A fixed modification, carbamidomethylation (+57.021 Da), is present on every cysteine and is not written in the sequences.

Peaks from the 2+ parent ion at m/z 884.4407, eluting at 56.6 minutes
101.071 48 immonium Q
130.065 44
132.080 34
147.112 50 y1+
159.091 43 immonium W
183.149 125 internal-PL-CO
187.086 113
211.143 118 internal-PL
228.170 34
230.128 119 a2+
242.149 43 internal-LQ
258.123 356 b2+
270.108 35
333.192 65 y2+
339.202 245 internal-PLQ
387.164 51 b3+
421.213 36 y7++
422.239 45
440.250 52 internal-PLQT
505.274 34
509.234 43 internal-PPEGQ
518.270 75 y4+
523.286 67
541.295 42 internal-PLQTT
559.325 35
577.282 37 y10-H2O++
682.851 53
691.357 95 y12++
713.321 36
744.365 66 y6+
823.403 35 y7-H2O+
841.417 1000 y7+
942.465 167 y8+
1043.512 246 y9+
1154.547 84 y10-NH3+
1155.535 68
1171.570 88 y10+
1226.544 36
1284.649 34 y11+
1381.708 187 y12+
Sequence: AWEPLQTTPPEGQWK - confident
Theoretical neutral mass: 1766.8628 Da; Matched intensity: 85%; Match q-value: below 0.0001; From protein: NADH dehydrogenase [ubiquinone] 1 alpha subcomplex subunit 5-like (LOC116286644, A0A6P8H8H6); Observed mass: 1766.867 Da

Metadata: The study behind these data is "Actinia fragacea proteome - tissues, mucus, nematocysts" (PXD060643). The sample material stems from Actinia fragacea. Sample details: material: nematocysts; extract: SDT buffer protein extract, trypsin digest. The proteins underwent trypsin digestion. Acquisition was done on Q Exactive HF.